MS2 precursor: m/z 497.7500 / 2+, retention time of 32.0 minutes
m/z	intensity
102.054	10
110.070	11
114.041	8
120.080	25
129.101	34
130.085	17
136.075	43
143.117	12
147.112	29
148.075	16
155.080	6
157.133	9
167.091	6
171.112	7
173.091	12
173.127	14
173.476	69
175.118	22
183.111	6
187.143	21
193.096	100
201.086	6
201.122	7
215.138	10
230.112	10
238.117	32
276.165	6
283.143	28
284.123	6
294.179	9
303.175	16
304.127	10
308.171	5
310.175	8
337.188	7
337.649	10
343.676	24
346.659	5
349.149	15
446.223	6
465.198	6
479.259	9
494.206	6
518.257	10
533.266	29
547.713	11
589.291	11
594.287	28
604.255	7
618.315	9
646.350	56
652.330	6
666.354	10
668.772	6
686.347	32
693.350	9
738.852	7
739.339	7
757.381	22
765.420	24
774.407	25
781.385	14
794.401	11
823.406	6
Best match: (cam)-YQLTEQR
Certainty: fairly confident, 90%
Alternatives: none
PTMs: carbamidomethylation on the N-terminus | Molecular formula: C42H67N13O15 | Theoretical neutral mass: 993.4880 Da | Precursor mass error: -2.5 ppm | Matched intensity: 32% | Bonds covered: 5 of 6 | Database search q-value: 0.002 | Order not shown by the fragments: T4-E5
Peak annotations:
102.054	10	immonium E
110.070	11	unassigned
114.041	8	unassigned
120.080	25	unassigned
129.101	34	unassigned
130.085	17	unassigned
136.075	43	immonium Y
143.117	12	unassigned
147.112	29	unassigned
148.075	16	unassigned
155.080	6	unassigned
157.133	9	unassigned
167.091	6	unassigned
171.112	7	unassigned
173.091	12	unassigned
173.127	14	unassigned
173.476	69	unassigned
175.118	22	y1
183.111	6	unassigned
187.143	21	unassigned
193.096	100	a1
201.086	6	unassigned
201.122	7	unassigned
215.138	10	unassigned
230.112	10	unassigned
238.117	32	unassigned
276.165	6	unassigned
283.143	28	unassigned
284.123	6	unassigned
294.179	9	unassigned
303.175	16	y2
304.127	10	unassigned
308.171	5	unassigned
310.175	8	unassigned
337.188	7	unassigned
337.649	10	unassigned
343.676	24	unassigned
346.659	5	unassigned
349.149	15	b2
446.223	6	unassigned
465.198	6	unassigned
479.259	9	unassigned
494.206	6	unassigned
518.257	10	unassigned
533.266	29	y4
547.713	11	unassigned
589.291	11	unassigned
594.287	28	unassigned
604.255	7	unassigned
618.315	9	unassigned
646.350	56	y5
652.330	6	unassigned
666.354	10	unassigned
668.772	6	unassigned
686.347	32	unassigned
693.350	9	unassigned
738.852	7	unassigned
739.339	7	unassigned
757.381	22	y6-NH3
765.420	24	unassigned
774.407	25	y6
781.385	14	unassigned
794.401	11	unassigned
823.406	6	unassigned

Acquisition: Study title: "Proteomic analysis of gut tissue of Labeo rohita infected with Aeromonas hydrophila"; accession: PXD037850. The sample was prepared from Labeo rohita. Recorded for this sample: material: intestine tissue; treatment: vehicle (PBS injection); time: 48 hours post infection. The digesting enzyme was trypsin. MS2 spectra: HCD, acquired on Orbitrap Fusion.